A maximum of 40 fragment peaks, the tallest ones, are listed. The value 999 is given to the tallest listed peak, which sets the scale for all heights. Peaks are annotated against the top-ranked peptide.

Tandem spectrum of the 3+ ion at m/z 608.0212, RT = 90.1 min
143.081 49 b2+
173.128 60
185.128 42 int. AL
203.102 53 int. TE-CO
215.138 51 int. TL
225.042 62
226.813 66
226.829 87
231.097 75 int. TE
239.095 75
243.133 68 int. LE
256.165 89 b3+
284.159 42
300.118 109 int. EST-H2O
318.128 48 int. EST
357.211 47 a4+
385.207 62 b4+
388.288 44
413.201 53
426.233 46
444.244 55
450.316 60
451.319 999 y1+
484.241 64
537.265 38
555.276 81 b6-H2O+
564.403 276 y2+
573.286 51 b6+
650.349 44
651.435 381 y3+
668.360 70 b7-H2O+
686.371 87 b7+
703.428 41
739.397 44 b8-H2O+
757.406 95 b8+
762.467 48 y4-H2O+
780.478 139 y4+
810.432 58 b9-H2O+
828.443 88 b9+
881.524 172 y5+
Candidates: {"AALESTLAAITESLK(tmtpro)": "99%"}
Elemental formula: C74[13C]7H141N17[15N]2O27; Calculated monoisotopic mass: 1821.0420 Da; Share of listed intensity explained: 80%; Backbone bonds with an ion: 12 of 14; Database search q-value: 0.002; Measured neutral mass: 1821.042 Da; Stretches of unproven order: S5-T6

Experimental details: Digestion was done with trypsin. Run on Orbitrap Fusion Lumos.